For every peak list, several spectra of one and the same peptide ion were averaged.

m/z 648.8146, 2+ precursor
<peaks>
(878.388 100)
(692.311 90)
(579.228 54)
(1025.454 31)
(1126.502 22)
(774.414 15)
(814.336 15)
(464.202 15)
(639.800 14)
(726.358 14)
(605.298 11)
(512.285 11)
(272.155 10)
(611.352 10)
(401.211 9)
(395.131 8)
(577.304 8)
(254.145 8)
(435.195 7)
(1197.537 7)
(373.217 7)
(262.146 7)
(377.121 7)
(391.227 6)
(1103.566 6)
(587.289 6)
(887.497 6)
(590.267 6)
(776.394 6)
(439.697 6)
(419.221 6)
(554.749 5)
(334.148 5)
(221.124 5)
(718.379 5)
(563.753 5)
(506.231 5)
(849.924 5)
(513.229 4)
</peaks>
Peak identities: b3-H2O 254.145 | y2 262.146 | b3 272.155 | FW internal 334.148 | a4 391.227 | b4-H2O 401.211 | b4 419.221 | TFW internal 435.195 | y7++ 439.697 | y4 464.202 | ATFW internal 506.231 | y8++ 513.229 | y9-H2O++ 554.749 | y9++ 563.753 | a5 577.304 | y5 579.228 | b5-H2O 587.289 | y10-H2O++ 590.267 | b5 605.298 | prec-H2O++ 639.800 | y6 692.311 | b6 718.379 | y7 878.388 | y8 1025.454 | y9 1126.502 | y10 1197.537
Proposed peptide: VATFWIDSDSR (0.99)
PTMs: none; Formula: C58H85N15O19; Calculated mass: 1295.6146 Da

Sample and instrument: The sample originates from Zea mays. The data were collected using CID fragmentation.